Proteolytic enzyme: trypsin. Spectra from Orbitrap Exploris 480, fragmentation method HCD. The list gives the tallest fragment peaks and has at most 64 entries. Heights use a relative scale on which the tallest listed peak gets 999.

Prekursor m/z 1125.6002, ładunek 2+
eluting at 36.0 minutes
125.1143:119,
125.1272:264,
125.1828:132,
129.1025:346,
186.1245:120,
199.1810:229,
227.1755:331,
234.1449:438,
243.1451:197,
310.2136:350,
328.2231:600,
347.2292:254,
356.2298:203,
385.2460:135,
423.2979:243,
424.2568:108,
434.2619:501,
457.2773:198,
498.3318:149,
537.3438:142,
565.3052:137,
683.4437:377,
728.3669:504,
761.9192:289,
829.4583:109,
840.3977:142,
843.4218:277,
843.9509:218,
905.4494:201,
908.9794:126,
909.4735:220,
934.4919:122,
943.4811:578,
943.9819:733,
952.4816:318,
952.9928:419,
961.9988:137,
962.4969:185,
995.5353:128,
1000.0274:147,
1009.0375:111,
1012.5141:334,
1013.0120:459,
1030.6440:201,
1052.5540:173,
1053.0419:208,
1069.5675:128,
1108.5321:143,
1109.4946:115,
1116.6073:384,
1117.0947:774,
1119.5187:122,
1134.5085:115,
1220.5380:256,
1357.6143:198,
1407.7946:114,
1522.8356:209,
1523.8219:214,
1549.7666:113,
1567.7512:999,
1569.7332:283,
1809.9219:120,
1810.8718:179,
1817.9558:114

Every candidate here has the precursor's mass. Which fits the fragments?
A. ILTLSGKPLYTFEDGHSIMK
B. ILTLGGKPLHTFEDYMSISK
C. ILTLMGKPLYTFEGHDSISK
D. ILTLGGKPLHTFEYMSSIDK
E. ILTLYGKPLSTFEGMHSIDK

B, ILTLGGKPLHTFEDYMSISK.

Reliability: 99%
Matched peaks:
129.1025 y1-H2O
186.1245 int. GK
199.1810 a2
227.1755 b2
234.1449 y2
243.1451 int. GGK
310.2136 b3-H2O
328.2231 b3
347.2292 y3
356.2298 int. LGGK
385.2460 int. LTLG
423.2979 b4-H2O
434.2619 y4
498.3318 b5
537.3438 b6-H2O
565.3052 y5
683.4437 b7
728.3669 y6
761.9192 b14^2
905.4494 y16^2
908.9794 b16^2
909.4735 b16^2+i
943.4811 b17-H2O^2
943.9819 b17-NH3^2
952.4816 b17^2
952.9928 y17-H2O^2
961.9988 y17^2
962.4969 y17^2+i
1000.0274 b18-H2O^2
1009.0375 b18^2
1012.5141 y18^2
1013.0120 y18^2+i
1030.6440 b10
1052.5540 b19^2
1116.6073 precursor-H2O^2
1117.0947 precursor-NH3^2
1119.5187 y9
1220.5380 y10
1357.6143 y11
1407.7946 b13
1522.8356 b14
1567.7512 y13